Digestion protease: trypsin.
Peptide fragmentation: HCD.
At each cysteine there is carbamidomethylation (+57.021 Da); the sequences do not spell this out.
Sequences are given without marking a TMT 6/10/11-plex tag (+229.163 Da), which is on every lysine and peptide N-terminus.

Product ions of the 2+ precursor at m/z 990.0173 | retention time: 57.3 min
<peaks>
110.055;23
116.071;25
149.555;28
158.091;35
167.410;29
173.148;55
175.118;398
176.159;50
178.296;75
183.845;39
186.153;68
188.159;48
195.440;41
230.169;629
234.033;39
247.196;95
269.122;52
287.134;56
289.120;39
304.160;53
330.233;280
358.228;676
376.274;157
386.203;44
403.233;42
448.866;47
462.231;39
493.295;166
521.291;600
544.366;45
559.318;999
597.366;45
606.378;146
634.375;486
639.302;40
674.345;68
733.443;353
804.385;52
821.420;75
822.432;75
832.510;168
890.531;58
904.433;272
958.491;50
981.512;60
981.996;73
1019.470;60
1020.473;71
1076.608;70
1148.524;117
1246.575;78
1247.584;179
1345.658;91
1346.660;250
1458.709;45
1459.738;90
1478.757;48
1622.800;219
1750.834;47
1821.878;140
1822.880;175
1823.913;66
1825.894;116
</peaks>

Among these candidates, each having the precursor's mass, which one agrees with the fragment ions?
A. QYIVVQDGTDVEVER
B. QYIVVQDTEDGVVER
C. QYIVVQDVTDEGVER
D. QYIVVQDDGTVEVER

Selected: B, QYIVVQDTEDGVVER. b and y ions that find a matching peak: 12 for A, 14 for B, 12 for C and 12 for D.

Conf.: almost certain
Fragment matches: y1 175.118 | y2 304.160 | y3 403.233 | y5 559.318 | y6 674.345 | y8 904.433 | y9 1019.470 | y11 1246.575 | y12 1345.658 | b1 358.228 | b2 521.291 | b3 634.375 | b4 733.443 | b5 832.510 | y1-NH3 158.091 | y2-NH3 287.134 | y3-NH3 386.203 | b11-H2O 1459.738 | a1 330.233 | a2 493.295 | a3 606.378 | precursor-NH3 2+ 981.512 | tag ion 230.169 | y9 isotope 1020.473